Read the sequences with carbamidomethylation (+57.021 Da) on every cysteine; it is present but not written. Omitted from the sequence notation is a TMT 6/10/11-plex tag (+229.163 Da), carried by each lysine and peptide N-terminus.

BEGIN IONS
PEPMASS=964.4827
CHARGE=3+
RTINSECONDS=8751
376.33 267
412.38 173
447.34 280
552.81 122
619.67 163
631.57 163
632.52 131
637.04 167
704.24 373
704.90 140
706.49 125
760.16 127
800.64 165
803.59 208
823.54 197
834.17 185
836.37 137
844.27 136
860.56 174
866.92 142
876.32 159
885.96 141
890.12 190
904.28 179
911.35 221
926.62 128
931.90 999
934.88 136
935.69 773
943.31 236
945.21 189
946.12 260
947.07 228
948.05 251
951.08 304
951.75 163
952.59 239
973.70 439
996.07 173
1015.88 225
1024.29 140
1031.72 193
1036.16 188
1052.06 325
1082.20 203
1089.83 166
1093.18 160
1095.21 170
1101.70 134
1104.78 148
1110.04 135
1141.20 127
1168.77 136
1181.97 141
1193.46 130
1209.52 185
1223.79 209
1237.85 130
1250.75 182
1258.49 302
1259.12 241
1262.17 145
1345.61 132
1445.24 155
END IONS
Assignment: QTTAPAT[+79.9663]MSTAASGTTMGLVEQAK
ID confidence: 0.20
Also possible: QTTAPATMSTAAS[+79.9663]GTTMGLVEQAK (0.15); QTTAPATMS[+79.9663]TAASGTTMGLVEQAK (0.10); QTTAPATMST[+79.9663]AASGTTMGLVEQAK (0.10); anything else (0.45)
Precursor neutral mass: 2890.426 Da
Marked peaks under the best match: y1 = 376.33, y2 = 447.34, y8 2+ = 552.81, b4 = 631.57, y4 = 704.24, y5 = 803.59, b15 2+ = 844.27, prec-H3PO4 3+ = 931.90, b17-H2O 2+ = 951.08, y7 = 973.70, b19-H3PO4 2+ = 996.07, b19-H2O 2+ = 1036.16, y8 = 1104.78, b21-H3PO4 2+ = 1110.04, b23 2+ = 1258.49

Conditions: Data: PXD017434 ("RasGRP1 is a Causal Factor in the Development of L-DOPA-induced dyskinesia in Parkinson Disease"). Derived from Mus musculus. Sample details: material: striatum; treatment: L-DOPA; extract: phosphopeptide enrichment (Fe-NTA). For digestion, trypsin was used. Spectra from Orbitrap Fusion, fragmentation method CID. Low-resolution MS/MS; allow 0.5 m/z on fragment masses.